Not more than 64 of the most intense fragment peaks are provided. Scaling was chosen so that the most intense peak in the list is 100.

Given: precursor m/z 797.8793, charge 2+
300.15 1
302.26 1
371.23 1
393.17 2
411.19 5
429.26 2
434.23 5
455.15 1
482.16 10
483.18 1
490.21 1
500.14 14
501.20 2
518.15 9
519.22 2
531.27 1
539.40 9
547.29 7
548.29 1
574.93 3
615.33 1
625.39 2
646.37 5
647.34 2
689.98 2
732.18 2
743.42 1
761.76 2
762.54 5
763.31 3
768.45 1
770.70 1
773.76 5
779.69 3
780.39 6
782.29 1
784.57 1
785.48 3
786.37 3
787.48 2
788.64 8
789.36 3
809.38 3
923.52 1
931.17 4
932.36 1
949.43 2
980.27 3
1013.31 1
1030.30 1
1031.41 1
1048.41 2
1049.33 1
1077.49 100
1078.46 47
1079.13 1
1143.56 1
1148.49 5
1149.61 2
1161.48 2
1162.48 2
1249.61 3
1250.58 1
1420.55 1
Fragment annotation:
- 429.26: b4-H2O
- 434.23: y3
- 482.16: y8-NH3^2+ or y8-H2O^2+
- 500.14: b5-H2O
- 501.20: b5-H2O isotope
- 518.15: b5
- 519.22: b5 isotope
- 539.40: y9^2+
- 547.29: y4
- 548.29: y4 isotope
- 574.93: y10^2+
- 646.37: y5
- 647.34: y5 isotope
- 786.37: b8
- 787.48: b8 isotope
- 788.64: parent-H2O^2+
- 809.38: y6
- 1048.41: b10
- 1077.49: y9
- 1078.46: y9 isotope
- 1148.49: y10
- 1149.61: y10 isotope
- 1161.48: b11
- 1162.48: b11 isotope
- 1249.61: y11
- 1250.58: y11 isotope
- 1420.55: b13
Proposed peptide: ESETAPGNYVLC(+57.02)VR (very high, 99%)
PTMs: carbamidomethylation on C12
Elemental formula: C67H107N19O24S
Mass error: -1.0 ppm
Intensity explained: 77%
Cleavages seen: 8 of 13
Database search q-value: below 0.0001
Neutral mass: 1593.744 Da

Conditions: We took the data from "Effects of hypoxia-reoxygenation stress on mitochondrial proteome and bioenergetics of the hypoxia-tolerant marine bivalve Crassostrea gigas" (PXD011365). The origin of the sample is Magallana gigas. Sample conditions: material: gill mitochondria; extract: phosphoprotein-enriched mitochondrial proteins. The proteins were cleaved with trypsin. Fragment tolerance: 0.5 m/z.